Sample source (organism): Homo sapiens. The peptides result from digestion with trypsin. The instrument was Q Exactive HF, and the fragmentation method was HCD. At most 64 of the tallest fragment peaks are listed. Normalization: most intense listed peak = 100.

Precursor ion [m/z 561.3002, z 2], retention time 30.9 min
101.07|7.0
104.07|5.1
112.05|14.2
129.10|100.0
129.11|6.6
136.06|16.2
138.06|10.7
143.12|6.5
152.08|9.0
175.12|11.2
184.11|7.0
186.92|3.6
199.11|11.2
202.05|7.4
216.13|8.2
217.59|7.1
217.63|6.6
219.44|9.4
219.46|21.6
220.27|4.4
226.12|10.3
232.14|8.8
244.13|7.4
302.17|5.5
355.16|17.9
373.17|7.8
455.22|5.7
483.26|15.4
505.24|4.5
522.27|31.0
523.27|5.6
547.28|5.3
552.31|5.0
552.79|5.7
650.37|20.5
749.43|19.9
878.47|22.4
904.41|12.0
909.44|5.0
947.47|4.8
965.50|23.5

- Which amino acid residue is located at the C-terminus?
  Arginine (R).

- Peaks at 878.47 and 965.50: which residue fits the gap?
  Spacing 87.03 -> serine (S), residue mass 87.03.

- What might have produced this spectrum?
  [Carbamidomethyl]-VSEVKPSYR, fairly high, 85%

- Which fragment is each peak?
  129.10: a1
522.27: y4
965.50: y8
878.47: y7
650.37: y5
749.43: y6
355.16: b3-H2O
483.26: y8++
175.12: y1
226.12: b2-H2O
216.13: a2
373.17: b3
244.13: b2
129.11: immonium R
552.79: precursor-NH3++
947.47: b8
505.24: y4-NH3